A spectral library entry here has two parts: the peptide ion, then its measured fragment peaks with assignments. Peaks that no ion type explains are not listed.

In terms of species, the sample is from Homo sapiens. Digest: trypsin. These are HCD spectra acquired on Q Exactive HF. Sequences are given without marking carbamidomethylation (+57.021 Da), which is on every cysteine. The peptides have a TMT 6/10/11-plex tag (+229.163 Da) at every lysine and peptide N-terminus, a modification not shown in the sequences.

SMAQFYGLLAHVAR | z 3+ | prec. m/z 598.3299
110.0716	322	immonium H
120.0810	746	immonium F
136.0757	999	immonium Y
157.1336	67	internal LA-CO
158.0924	45	y1-NH3
175.1190	176	y1
185.1275	49	internal LA
209.1033	135	internal AH
209.1397	89	internal HV-CO
230.1702	192	tag ion
237.1346	91	internal HV
241.6453	57	y4 2+
246.1562	71	y2
277.1638	43	y5 2+
308.1716	74	internal AHV
317.2021	100	b1
322.1873	95	internal LAH
345.2245	94	y3
420.2478	63	a2
448.2427	247	b2
482.2835	125	y4
491.2849	75	a3
519.2800	406	b3
553.3207	228	y5
619.3434	133	a4
647.3383	656	b4
666.4031	148	y6
766.4117	95	a5
794.4063	222	b5
836.5103	233	y8
957.4706	41	b6
999.5740	95	y9
1014.4913	113	b7
Confidence: 0.99

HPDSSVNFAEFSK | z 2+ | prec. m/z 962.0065
110.0716	55	immonium H
120.0808	17	immonium F
230.1702	999	tag ion
300.1189	31	internal PDS
339.2340	188	a1
367.2289	239	b1
376.2751	81	y1
387.1506	18	internal PDSS
463.3080	114	y2
486.2191	23	internal PDSSV
579.3090	60	b3
610.3751	83	y3
735.3618	24	b5-H2O
739.4195	43	y4
753.3746	20	b5
792.4468	17	y5-H2O
810.4547	36	y5
811.4602	37	y5 iso1
957.5239	40	y6
966.4843	22	b7
1071.5675	39	y7
1556.7815	36	y12
1557.7843	67	y12 iso1
Confidence: 0.99

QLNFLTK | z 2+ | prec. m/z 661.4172
120.0810	77	immonium F
228.1342	48	internal LN
230.1703	999	tag ion
234.1236	18	internal NF-CO
262.1186	28	internal NF
330.2336	291	a1
358.2285	603	b1
375.2028	66	internal LNF
376.2756	285	y1
443.3178	74	a2
471.3130	196	b2
477.3234	303	y2
557.3605	55	a3
585.3563	353	b3
590.4078	180	y3
652.9023	55	parent-NH3 2+
704.4296	177	a4
715.3984	18	b4-NH3
732.4243	294	b4
737.4756	144	y4
817.5115	46	a5
834.4938	27	y5-NH3
845.5083	151	b5
851.5189	159	y5
918.5609	19	a6
946.5528	52	b6
964.6065	114	y6
Confidence: 0.99

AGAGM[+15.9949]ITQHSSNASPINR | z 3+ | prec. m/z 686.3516
110.0716	999	immonium H
158.0923	56	y1-NH3
175.1190	278	y1
215.1389	58	internal IT
225.0979	138	internal HS
230.1702	365	tag ion
272.1352	142	y2-NH3
273.2120	85	a1
325.1865	54	internal PIN
358.2288	77	b2
429.2654	151	b3
482.2718	123	y4-NH3
486.2874	491	b4
499.2986	210	y4
569.3245	487	b5-CH4SO
586.3310	144	y5
633.3226	335	b5
657.3676	141	y6
682.4070	206	b6-CH4SO
771.4103	126	y7
783.4565	117	b7-CH4SO
829.4454	57	b7-H2O
840.4340	58	y8-H2O
858.4423	318	y8
911.5137	195	b8-CH4SO
927.4638	70	y9-H2O
945.4746	706	y9
975.5145	75	b8
1065.5085	55	y10-NH3
1082.5331	181	y10
Confidence: 0.99